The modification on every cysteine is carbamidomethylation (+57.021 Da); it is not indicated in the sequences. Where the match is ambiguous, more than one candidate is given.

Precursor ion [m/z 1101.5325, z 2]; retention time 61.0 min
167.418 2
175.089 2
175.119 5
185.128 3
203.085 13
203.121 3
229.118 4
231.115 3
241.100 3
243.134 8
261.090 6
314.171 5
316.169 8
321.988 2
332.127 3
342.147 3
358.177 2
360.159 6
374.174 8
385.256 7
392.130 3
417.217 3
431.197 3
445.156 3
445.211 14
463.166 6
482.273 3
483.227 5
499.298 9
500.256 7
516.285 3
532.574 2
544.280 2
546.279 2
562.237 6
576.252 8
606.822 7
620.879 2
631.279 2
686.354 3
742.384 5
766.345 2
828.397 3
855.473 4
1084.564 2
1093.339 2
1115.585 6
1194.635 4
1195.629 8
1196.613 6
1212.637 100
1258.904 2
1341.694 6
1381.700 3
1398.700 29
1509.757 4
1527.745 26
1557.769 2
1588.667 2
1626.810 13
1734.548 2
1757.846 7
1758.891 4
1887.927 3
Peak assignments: y_1 (175.119); y_3 (385.256); y_4 (499.298); y_6 (742.384); y_7 (855.473); y_9 (1115.585); y_10 (1212.637); y_10++ (606.822); y_12 (1398.700); y_13 (1527.745); y_14 (1626.810); y_15 (1757.846); b_2 (203.085); b_3 (316.169); b_4 (445.211); b_5 (576.252); y_4-NH3 (482.273); y_10-H2O (1194.635); a_2 (175.089); a_4 (417.217); internal AI (185.128); internal MV-CO (203.121); internal VE (229.118); internal MV (231.115); internal IE (243.134); internal EM (261.090); internal AIE (314.171); internal EMV-H2O (342.147); internal PPY (358.177); internal EMV (360.159); internal IEM (374.174)
Possible identities: {"MAIEMVEGEPPYLNENPLR": "99%"}
Calculated monoisotopic mass: 2201.0497 Da | Mass error: +0.3 ppm | Bond coverage: 13 of 18 | Order not fixed by the main ion series: M1-A2, G8-E9, P11-Y12, N14-E15, P17-L18

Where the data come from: Sample source (organism): Homo sapiens. Conditions of this sample: clinical group: histologically normal; time: adult; material: monocytes; extract: basic reversed-phase peptide fractionation; method: basic reversed-phase fractionation, LTQ Orbitrap Elite; fraction: 10. Peptide fragmentation: HCD.